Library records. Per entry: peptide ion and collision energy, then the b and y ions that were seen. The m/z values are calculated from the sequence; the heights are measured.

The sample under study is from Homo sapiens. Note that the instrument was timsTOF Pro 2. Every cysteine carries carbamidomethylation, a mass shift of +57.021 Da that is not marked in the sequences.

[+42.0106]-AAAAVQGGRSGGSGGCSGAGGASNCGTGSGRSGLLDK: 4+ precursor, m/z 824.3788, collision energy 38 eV
327.17 79 b4
426.23 48 b5
495.27 46 y10++
554.29 45 b6
611.31 53 b7
824.44 100 b9
847.40 68 y18++
882.92 27 y19++
911.43 44 y20++
911.47 42 b10
932.52 47 y9
954.95 56 y21++
968.49 51 b11
1034.96 46 y22++
1091.98 51 y24++
1112.54 27 b13

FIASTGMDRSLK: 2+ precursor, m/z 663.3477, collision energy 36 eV
260.20 14 y2
261.16 45 b2
332.20 24 b3
347.23 14 y3
419.23 21 b4
503.33 22 y4
520.28 10 b5
577.30 10 b6
618.36 16 y5
708.34 9 b7
749.40 12 y6
806.42 26 y7
823.37 5 b8
907.47 48 y8
979.47 5 b9
994.50 43 y9
1065.54 100 y10
1066.50 12 b10
1178.62 9 y11
1179.58 13 b11

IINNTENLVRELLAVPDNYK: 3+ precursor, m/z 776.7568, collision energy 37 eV
227.18 42 b2
424.22 35 y3
455.26 35 b4
460.25 46 y8++
636.30 100 y5
648.85 32 b11++
659.36 55 y11++
685.35 38 b6
705.39 76 b12++
708.90 43 y12++
735.37 50 y6
761.93 56 b13++
797.45 43 b14++
799.39 28 b7
806.40 60 y7
822.46 44 y14++
886.98 35 y15++
919.49 15 y8
994.53 35 y17++
1032.57 5 y9
1051.55 53 y18++
1296.69 23 b11